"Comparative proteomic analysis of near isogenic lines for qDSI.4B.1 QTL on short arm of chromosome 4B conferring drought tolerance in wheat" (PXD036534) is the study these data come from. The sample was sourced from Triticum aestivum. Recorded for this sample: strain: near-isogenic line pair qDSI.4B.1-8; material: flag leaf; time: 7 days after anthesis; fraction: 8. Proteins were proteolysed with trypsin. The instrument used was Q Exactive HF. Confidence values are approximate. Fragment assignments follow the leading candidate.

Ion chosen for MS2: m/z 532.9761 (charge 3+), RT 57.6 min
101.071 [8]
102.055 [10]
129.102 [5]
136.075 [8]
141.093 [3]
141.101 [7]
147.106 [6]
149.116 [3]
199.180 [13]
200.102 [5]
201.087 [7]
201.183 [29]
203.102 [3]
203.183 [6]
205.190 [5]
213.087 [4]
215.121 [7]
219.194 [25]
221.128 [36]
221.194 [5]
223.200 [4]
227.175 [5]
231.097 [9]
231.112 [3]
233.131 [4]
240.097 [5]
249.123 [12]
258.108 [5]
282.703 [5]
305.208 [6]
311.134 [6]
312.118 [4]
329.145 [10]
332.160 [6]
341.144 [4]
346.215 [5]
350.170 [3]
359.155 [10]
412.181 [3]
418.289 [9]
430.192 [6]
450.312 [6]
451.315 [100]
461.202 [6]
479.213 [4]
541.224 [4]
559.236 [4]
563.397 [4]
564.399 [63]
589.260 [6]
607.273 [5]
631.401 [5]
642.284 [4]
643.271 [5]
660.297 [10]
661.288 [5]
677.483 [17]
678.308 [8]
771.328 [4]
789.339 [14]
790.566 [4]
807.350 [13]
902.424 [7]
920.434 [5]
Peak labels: y1 +K(+304.21) = 451.315; y2 +L = 564.399; y2^2 = 282.703; y3 +L = 677.483; y4 +I = 790.566; b2 +TF = 249.123; b3 +T = 350.170; b4 +E = 479.213; b5 +Q = 607.273; b6 +A = 678.308; b7 +E = 807.350; b8 +I = 920.434; b2-H2O = 231.112; b3-H2O = 332.160; b4-H2O = 461.202; b5-H2O = 589.260; b6-H2O = 660.297; b6-NH3 = 661.288; b7-H2O = 789.339; b8-H2O = 902.424; a2 = 221.128; int(IL-CO) = 199.180; int(QA) = 200.102; int(AE) = 201.087; int(TE-CO) = 203.102; int(TE-H2O) = 213.087; int(IL) = 227.175; int(TE) = 231.097; int(EQ-H2O) = 240.097; int(EQ) = 258.108; int(EQA-H2O) = 311.134; int(EQA) = 329.145; int(TEQ-H2O) = 341.144; int(TEQ) = 359.155; int(TEQA) = 430.192; Q immonium = 101.071; E immonium = 102.055
Ranked matches:
#1 TFTEQAEILLK(+304.21) [very strong]
Modifications: an iTRAQ 8-plex tag on K11; Error: -0.8 ppm; Explained intensity: 71%; Measured neutral mass: 1595.906 Da